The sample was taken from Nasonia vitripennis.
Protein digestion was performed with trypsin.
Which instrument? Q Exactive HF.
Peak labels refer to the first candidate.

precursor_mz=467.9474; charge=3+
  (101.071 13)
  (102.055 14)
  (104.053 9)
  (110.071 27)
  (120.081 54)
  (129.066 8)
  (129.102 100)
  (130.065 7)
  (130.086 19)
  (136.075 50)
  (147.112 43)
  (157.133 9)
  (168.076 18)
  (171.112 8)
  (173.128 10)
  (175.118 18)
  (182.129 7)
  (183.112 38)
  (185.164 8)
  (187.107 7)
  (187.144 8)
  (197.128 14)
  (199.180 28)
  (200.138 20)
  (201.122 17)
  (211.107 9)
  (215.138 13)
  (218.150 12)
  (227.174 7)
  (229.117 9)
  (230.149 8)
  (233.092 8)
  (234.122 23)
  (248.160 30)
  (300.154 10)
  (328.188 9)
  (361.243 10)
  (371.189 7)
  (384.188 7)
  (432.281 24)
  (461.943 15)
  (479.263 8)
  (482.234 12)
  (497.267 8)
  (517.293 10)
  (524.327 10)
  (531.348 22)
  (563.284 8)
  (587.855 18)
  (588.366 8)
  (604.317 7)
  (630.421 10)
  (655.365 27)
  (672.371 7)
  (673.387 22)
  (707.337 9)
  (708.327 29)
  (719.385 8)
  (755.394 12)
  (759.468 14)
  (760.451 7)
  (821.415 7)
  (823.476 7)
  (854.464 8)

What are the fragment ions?
101.071 (a1); 102.055 (immonium E); 129.102 (y1-H2O); 130.086 (y1-NH3); 147.112 (y1); 200.138 (a2); 211.107 (b2-NH3); 230.149 (y2-H2O); 248.160 (y2); 328.188 (internal EVV); 361.243 (y3); 384.188 (b4-H2O); 432.281 (y4); 461.943 (p-H2O+++); 497.267 (b5-H2O); 531.348 (y5); 587.855 (y11++); 630.421 (y6); 755.394 (b7-NH3); 854.464 (b8-NH3)

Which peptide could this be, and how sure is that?
QVSSLKEVVAITK [99%]

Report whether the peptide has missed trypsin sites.
The enzyme failed to cut after K6, giving a count of 1.